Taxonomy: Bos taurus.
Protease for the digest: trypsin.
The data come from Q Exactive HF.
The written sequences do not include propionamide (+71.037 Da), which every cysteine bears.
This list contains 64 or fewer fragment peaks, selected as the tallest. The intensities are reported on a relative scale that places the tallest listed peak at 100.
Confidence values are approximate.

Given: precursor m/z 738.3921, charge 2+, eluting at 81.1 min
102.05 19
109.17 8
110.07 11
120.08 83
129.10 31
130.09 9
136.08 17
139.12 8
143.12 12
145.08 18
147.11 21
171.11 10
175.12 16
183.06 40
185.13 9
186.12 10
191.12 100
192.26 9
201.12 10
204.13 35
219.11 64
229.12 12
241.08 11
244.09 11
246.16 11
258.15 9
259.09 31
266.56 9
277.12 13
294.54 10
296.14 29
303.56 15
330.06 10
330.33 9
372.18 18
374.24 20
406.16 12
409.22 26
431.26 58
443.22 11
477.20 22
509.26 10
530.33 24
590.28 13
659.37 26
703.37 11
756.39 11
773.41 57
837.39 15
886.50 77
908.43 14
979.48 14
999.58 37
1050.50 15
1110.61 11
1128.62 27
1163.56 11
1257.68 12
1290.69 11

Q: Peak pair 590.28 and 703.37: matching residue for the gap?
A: For a gap of 113.09, the match is leucine or isoleucine (L/I), with residue mass 113.08.

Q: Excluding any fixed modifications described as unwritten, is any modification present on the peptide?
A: No, none to report.

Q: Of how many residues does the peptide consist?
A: It contains 14 residues.

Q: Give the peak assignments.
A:
y1 +K 147.11
y2 +G 204.13
y4 +GL 374.24
y5 +G 431.26
y6 +V 530.33
y7 +E 659.37
y8 +N 773.41
y9 +L 886.50
y10 +L 999.58
y11 +E 1128.62
y12 +E 1257.68
b2 +AF 219.11
b4 +EE 477.20
b5 +L 590.28
b6 +L 703.37
y1-H2O 129.10
y1-NH3 130.09
y2-H2O 186.12
y8-NH3 756.39
y11-H2O 1110.61
a2 191.12
GL-CO internal 143.12
GL internal 171.11
EV-CO internal 201.12
EV internal 229.12
EE-H2O internal 241.08
NE internal 244.09
EE internal 259.09
FE internal 277.12
EEL internal 372.18
FEE internal 406.16
imm. E 102.05
imm. F 120.08

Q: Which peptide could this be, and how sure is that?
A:
1. AFEELLNEVGGLGK	0.99

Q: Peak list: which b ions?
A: b2, b4, b5 and b6.

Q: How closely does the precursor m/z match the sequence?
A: theoretical_mz=738.3907; error=+2.0 ppm.

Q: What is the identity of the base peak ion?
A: m/z 191.12 corresponds to a2, i.e. the first 2 residues (AF), charge 1+, minus CO.

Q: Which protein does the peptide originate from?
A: Solute carrier family 22, member 10 (SLC22A10, F1N425), residues 2 to 15.